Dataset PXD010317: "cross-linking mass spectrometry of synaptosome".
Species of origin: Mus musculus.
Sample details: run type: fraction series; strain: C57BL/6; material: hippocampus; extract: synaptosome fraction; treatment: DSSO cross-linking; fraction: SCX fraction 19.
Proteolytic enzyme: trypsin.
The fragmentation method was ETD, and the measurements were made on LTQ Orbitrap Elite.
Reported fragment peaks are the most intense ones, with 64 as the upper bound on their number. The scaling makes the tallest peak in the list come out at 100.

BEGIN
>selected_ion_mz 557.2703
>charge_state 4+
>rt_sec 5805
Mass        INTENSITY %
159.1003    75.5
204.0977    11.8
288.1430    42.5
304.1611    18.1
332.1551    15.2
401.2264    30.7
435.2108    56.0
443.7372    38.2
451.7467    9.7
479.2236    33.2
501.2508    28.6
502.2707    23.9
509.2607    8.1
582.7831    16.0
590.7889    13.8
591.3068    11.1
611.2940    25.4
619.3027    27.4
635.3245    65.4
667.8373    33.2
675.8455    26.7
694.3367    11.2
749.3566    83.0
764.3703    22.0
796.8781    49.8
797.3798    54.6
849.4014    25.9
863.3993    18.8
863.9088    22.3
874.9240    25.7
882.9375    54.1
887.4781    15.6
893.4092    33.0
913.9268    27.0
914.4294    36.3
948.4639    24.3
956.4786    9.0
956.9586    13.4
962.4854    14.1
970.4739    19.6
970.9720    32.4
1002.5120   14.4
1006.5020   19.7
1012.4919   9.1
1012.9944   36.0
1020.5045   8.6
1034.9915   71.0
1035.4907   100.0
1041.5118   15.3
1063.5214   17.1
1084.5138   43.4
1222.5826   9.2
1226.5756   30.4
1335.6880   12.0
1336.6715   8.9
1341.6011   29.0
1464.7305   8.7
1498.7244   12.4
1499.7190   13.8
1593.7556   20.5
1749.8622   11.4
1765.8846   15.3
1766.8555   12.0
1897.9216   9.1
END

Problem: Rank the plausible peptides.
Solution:
#1 EGQFREELGYDRMPTLER (0.99)

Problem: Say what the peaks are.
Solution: z1 159.1003 | c2 204.0977 | z2 288.1430 | y2 304.1611 | c3 332.1551 | z3 401.2264 | z7^2 443.7372 | c4 479.2236 | z8^2 501.2508 | z4 502.2707 | z9^2 582.7831 | z10^2 611.2940 | c5 635.3245 | z11^2 667.8373 | z17^3 694.3367 | c12^2 749.3566 | c6 764.3703 | z13^2 796.8781 | z13^2 iso1 797.3798 | c14^2 863.3993 | c14^2 iso1 863.9088 | z14^2 874.9240 | z7+1 887.4781 | c7 893.4092 | c15^2 913.9268 | c15^2 iso1 914.4294 | z15^2 948.4639 | c16^2 970.4739 | c16^2 iso1 970.9720 | c8 1006.5020 | z16^2 1012.4919 | c17^2 1034.9915 | c17^2 iso1 1035.4907 | c9 1063.5214 | z10+1 1222.5826 | c10 1226.5756 | c11 1341.6011 | z13+1 1593.7556 | z14+1 1749.8622

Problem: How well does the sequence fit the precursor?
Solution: Referenced to the computed m/z of 557.2707, the error is -0.6 ppm.

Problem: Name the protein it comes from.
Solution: Membrane protein MLC1 (Mlc1, Q8VHK5), residues 4 to 21.

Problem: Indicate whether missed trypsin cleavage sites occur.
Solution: 2 left uncut: after R5 and R12.